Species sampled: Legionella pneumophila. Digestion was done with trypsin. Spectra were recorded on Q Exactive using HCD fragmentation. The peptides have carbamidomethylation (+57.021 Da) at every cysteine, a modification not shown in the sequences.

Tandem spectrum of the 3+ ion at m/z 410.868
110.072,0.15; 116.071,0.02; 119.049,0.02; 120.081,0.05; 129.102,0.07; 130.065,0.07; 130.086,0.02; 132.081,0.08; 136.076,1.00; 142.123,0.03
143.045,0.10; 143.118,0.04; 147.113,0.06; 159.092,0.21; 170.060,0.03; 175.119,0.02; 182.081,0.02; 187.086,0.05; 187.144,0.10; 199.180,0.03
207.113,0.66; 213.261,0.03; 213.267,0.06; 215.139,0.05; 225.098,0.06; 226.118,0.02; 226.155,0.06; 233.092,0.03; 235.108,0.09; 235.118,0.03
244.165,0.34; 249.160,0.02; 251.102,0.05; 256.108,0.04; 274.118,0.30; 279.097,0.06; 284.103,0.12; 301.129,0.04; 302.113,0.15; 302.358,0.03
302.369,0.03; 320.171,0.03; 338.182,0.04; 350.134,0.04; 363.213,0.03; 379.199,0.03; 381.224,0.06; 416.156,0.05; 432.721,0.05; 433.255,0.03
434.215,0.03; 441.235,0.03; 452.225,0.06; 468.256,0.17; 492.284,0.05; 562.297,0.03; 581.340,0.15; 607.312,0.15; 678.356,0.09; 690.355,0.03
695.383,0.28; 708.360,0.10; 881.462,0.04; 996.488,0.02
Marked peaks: 147.113 -> y1 | 244.165 -> y2 | 381.224 -> y3 | 468.256 -> y4 | 581.340 -> y5 | 695.383 -> y6 | 881.462 -> y7 | 441.235 -> y7^2 | 996.488 -> y8 | 235.108 -> b2 | 350.134 -> b3 | 129.102 -> y1-H2O | 130.086 -> y1-NH3 | 226.155 -> y2-H2O | 363.213 -> y3-H2O | 226.118 -> y4-NH3^2 | 678.356 -> y6-NH3 | 432.721 -> y7-NH3^2 | 207.113 -> a2 | 225.098 -> int(SH) | 235.118 -> int(HP) | 251.102 -> int(YD-CO) | 274.118 -> int(DW-CO) | 279.097 -> int(YD) | 301.129 -> int(WN) | 302.113 -> int(DW) | 320.171 -> int(LSH-H2O) | 338.182 -> int(LSH) | 416.156 -> int(DWN) | 452.225 -> int(NLSH) | 110.072 -> immonium H | 136.076 -> immonium Y | 159.092 -> immonium W
Top candidate: AYDWNLSHPK (0.99)
Chemical formula: C57H79N15O16
Matched intensity: 75%
Cleavages seen: 8 of 9
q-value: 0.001
Order not shown by the fragments: A1-Y2